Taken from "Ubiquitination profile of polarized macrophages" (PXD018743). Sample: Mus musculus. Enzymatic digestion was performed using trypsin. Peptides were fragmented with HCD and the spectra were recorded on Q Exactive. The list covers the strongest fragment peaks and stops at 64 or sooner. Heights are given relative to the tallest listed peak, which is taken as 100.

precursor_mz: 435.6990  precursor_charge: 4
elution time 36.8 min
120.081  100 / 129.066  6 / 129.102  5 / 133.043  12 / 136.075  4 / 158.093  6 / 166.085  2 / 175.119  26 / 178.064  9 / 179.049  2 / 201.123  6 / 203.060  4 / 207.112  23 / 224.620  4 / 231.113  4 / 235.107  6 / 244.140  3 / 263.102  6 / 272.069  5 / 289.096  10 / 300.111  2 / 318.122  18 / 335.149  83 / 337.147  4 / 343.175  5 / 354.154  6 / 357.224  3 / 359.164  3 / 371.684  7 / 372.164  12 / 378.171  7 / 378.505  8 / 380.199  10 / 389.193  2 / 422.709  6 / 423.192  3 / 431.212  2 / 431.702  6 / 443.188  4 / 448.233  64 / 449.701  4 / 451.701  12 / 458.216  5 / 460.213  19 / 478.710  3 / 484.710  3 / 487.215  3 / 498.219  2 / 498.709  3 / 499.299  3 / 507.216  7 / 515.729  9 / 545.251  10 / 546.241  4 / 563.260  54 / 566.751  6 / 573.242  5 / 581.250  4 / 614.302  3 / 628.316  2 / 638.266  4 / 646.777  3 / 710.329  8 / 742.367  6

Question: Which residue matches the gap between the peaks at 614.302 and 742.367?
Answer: The gap is 128.065, which matches glutamine (Q), residue mass 128.059.

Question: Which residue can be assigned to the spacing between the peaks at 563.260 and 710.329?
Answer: It works out to 147.069, which fits phenylalanine (F) (residue mass 147.068).

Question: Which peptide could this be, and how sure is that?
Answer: SFHK(+114.04)QC(+57.02)QFDIC(+57.02)R (prob. 99%)

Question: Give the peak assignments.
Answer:
ion	m/z
y1	175.12
y2	335.15
y3	448.23
y3(2+)	224.62
y4	563.26
y5	710.33
b2	235.11
b3	372.16
b4	614.30
b5	742.37
b5(2+)	371.68
b6(2+)	451.70
b7(2+)	515.73
b9(2+)	646.78
y1-NH3	158.09
y2-NH3	318.12
y4-H2O	545.25
b3-H2O	354.15
b6-NH3(2+)	443.19
b7-NH3(2+)	507.22
b9-NH3(2+)	638.27
a2	207.11
int FD	263.10
int QC(+57.02)	289.10
imm(F)	120.08
imm(C(cam))	133.04

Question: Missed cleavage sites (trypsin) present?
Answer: No site was missed.

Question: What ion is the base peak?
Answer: That's imm(F) at m/z 120.081, in other words the immonium ion of phenylalanine.

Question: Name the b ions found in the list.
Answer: b2, b3, b4, b5, b6, b7 and b9.